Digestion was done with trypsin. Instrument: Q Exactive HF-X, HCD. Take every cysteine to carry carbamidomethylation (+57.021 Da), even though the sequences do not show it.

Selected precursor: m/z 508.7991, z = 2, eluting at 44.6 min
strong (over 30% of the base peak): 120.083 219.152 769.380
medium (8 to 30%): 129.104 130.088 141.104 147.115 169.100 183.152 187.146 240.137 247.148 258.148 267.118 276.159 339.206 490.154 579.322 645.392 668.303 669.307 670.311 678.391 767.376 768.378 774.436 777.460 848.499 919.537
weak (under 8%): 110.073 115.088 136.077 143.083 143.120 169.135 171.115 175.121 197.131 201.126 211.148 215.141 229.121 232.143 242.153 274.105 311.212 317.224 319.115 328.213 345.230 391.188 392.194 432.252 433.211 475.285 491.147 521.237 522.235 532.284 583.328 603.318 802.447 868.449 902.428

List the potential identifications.
PAAVVFDAVK (secure)

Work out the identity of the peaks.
{"120.083": "Imm-F", "129.104": "y1-18", "130.088": "y1-17", "141.104": "a2", "147.115": "y1", "169.100": "b2", "240.137": "b3", "242.153": "int(AAV)", "311.212": "a4", "317.224": "y3", "339.206": "b4", "432.252": "y4", "433.211": "int(VFDA)", "579.322": "y5", "678.391": "y6", "777.460": "y7", "848.499": "y8", "919.537": "y9"}

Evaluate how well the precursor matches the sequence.
From the calculated m/z, 508.7924, an error of +13.2 ppm follows.

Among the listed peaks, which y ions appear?
y1, y3, y4, y5, y6, y7, y8 and y9.

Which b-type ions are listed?
b2, b3 and b4.

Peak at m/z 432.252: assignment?
Assignment for m/z 432.252: y4, i.e. the last 4 residues (DAVK), charge 1+.